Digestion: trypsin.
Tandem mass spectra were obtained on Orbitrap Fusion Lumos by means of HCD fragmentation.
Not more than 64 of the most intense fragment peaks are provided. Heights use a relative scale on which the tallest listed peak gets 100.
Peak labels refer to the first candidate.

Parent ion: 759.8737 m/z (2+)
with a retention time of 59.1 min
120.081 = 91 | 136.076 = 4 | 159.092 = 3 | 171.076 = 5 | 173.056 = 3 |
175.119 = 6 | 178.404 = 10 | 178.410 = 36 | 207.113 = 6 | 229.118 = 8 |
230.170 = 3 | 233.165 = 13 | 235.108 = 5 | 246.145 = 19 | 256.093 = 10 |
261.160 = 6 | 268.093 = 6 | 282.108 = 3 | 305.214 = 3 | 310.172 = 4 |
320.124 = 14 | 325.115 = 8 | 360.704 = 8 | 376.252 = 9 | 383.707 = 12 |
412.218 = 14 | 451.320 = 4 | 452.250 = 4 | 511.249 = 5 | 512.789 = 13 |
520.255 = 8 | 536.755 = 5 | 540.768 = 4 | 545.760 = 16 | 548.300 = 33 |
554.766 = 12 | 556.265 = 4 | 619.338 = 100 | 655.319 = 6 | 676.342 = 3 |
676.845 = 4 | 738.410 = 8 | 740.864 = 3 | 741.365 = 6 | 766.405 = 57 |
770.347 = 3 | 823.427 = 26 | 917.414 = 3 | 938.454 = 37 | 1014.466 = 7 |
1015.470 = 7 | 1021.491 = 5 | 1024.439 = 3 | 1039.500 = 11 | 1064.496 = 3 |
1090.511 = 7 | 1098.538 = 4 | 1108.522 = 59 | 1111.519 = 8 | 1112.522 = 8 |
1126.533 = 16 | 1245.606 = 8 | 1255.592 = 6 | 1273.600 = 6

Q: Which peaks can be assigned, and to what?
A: F immonium = 120.081, internal GD = 173.056, internal SF-CO = 207.113, y2-NH3 = 229.118, internal FL-CO = 233.165, internal SF = 235.108, y2 = 246.145, internal FL = 261.160, intact tag = 305.214, internal FGD = 320.124, b1 = 376.252, b3 = 548.300, b4 = 619.338, a5 = 738.410, b5 = 766.405, b6 = 823.427, b7 = 938.454, b8-H2O = 1021.491, b8 = 1039.500, a9 = 1098.538, b9-H2O = 1108.522, b9 = 1126.533, a10 = 1245.606, b10-H2O = 1255.592, b10 = 1273.600

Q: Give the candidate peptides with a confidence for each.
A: [+304.2071]-AGDAFGDTSFLN (confidence 0.99)

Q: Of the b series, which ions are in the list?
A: b1, b3, b4, b5, b6, b7, b8, b9 and b10.

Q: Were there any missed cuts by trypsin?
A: No missed sites.